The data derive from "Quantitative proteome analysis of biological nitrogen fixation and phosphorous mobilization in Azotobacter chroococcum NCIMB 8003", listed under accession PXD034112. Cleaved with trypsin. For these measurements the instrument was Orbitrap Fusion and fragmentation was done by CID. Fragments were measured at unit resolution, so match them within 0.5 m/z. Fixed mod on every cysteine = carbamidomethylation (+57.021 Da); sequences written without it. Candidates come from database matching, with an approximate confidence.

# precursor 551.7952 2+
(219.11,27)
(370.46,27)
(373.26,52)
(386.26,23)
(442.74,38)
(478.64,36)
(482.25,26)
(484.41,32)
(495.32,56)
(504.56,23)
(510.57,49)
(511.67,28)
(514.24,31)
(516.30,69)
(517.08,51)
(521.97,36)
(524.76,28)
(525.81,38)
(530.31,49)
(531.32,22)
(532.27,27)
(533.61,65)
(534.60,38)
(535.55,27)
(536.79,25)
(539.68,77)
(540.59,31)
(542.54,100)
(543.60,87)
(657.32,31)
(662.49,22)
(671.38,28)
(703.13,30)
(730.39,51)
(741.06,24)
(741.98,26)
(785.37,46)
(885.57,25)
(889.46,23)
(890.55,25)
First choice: FAVQFHPEK
Match probability: 99%
PTMs: none
Formula: C53H75N13O13
Monoisotopic mass: 1101.5607 Da
Error: +13.7 ppm
Intensity explained: 22%
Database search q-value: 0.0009
Explained peaks: 219.11 (b2); 373.26 (y3); 442.74 (y7 2+); 542.54 (precursor-H2O 2+); 657.32 (y5); 730.39 (b6); 785.37 (y6)